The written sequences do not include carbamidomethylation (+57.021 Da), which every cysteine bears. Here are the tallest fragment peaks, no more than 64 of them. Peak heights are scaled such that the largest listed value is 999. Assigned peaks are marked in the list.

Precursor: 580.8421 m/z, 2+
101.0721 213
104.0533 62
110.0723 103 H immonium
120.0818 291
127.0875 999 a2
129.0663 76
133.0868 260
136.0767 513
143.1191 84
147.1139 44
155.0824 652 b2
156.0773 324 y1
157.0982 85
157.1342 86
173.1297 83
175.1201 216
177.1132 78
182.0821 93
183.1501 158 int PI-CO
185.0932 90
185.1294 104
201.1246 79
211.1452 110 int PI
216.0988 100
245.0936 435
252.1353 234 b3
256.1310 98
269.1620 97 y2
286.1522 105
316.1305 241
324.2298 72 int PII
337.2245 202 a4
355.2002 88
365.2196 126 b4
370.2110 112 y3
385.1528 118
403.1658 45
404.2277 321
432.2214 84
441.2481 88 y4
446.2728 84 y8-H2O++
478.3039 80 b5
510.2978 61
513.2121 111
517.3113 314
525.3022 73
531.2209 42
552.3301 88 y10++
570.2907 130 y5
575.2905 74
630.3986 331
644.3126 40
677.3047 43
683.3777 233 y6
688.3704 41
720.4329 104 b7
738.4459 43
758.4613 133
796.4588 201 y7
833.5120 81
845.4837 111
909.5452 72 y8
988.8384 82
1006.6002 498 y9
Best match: GPPIILEATLH
Confidence: 99%
Chemical formula: C54H89N13O15 | Calculated mass: 1159.6601 Da | Mass error: +8.2 ppm | Intensity explained: 46% | Cleavages seen: 10 of 10 | Protein match: Inactive tyrosine-protein kinase 7 (PTK7, Q13308) | Location: 308-318 | Observed mass: 1159.670 Da | Residues the ladder does not order: none

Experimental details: Sample from Homo sapiens. The method of fragmentation was HCD.